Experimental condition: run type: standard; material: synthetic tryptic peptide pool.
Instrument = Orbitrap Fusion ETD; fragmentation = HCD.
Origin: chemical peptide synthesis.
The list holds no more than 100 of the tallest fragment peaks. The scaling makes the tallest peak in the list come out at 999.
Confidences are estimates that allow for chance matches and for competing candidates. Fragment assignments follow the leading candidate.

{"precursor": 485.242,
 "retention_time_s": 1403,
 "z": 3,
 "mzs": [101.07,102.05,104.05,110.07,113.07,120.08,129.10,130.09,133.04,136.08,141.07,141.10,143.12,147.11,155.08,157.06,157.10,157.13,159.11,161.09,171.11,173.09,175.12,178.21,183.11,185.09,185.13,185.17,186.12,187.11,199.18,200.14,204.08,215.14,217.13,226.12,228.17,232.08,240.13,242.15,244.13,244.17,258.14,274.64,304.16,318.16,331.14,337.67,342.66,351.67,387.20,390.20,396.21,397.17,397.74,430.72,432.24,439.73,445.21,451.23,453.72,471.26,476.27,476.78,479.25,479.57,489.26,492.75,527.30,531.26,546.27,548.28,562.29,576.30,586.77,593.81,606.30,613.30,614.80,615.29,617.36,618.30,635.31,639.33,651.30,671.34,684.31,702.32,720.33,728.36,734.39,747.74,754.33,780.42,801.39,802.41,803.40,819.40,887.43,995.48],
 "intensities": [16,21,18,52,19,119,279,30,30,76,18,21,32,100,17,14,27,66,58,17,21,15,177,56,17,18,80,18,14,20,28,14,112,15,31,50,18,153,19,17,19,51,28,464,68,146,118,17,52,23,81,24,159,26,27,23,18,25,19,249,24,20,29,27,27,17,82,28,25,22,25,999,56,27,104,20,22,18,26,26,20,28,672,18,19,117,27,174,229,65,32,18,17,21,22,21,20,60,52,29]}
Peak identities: y1 at 175.12 | y2 at 304.16 | y3 at 451.23 | y3^2 at 226.12 | y4 at 548.28 | y4^2 at 274.64 | y5 at 635.31 | y5^2 at 318.16 | y6 at 734.39 | y9 at 995.48 | y10^2 at 562.29 | b2 at 232.08 | b3 at 331.14 | b5 at 546.27 | b7 at 720.33 | b8 at 819.40 | b9^2 at 453.72 | y4-NH3 at 531.26 | y7-H2O at 803.40 | b6-H2O at 615.29 | b7-H2O at 702.32 | b7-H2O^2 at 351.67 | b8-H2O at 801.39 | b9-NH3^2 at 445.21 | a1 at 133.04 | a2 at 204.08 | precursor-NH3^3 at 479.57 | internal AV-CO at 143.12 | internal SP-CO at 157.10 | internal SV-CO at 159.11 | internal AV at 171.11 | internal SP at 185.09 | internal SV at 187.11 | internal VK at 228.17 | internal KSSS at 390.20 | immonium E at 102.05 | immonium F at 120.08
Peptide call: C[Carbamidomethyl]AVKSSSVSPFER
Chance of being right: 0.99
Close rivals: none in contention
Molecular formula: C61H100N18O21S
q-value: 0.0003
Precursor neutral mass: 1452.704 Da